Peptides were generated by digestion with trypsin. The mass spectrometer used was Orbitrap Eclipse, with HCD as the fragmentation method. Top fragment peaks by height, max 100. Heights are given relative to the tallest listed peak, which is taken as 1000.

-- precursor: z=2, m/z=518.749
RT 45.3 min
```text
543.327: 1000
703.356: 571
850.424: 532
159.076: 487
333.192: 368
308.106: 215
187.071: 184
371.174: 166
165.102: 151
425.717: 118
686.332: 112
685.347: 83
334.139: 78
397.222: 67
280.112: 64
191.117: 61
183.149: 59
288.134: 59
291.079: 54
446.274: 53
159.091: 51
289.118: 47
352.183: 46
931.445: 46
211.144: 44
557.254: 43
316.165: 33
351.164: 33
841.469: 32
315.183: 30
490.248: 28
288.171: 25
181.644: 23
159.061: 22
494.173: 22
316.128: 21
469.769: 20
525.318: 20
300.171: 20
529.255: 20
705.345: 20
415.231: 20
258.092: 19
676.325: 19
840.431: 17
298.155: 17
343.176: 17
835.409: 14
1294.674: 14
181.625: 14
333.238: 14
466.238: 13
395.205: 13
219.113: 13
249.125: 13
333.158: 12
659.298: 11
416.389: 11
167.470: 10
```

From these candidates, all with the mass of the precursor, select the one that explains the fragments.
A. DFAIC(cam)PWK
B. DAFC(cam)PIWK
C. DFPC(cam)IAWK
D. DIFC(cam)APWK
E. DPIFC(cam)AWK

B, DAFC(cam)PIWK. Matched b and y ions by option: 4 for A, 10 for B, 1 for C, 1 for D and 1 for E.

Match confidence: 99%
Labelled peaks:
m/z 159.076: a2
m/z 159.091: imm W
m/z 183.149: internal PI-CO
m/z 187.071: b2
m/z 191.117: internal AF-CO
m/z 211.144: internal PI
m/z 219.113: internal AF
m/z 258.092: internal C(cam)P
m/z 280.112: internal FC(cam)-CO
m/z 300.171: internal IW
m/z 308.106: internal FC(cam)
m/z 315.183: y2-H2O
m/z 316.128: b3-H2O
m/z 316.165: y2-NH3
m/z 333.192: y2
m/z 334.139: b3
m/z 352.183: y5²⁺
m/z 371.174: internal C(cam)PI
m/z 397.222: internal PIW
m/z 425.717: y6²⁺
m/z 446.274: y3
m/z 494.173: b4
m/z 525.318: y4-H2O
m/z 543.327: y4
m/z 557.254: internal C(cam)PIW
m/z 686.332: y5-NH3
m/z 703.356: y5
m/z 850.424: y6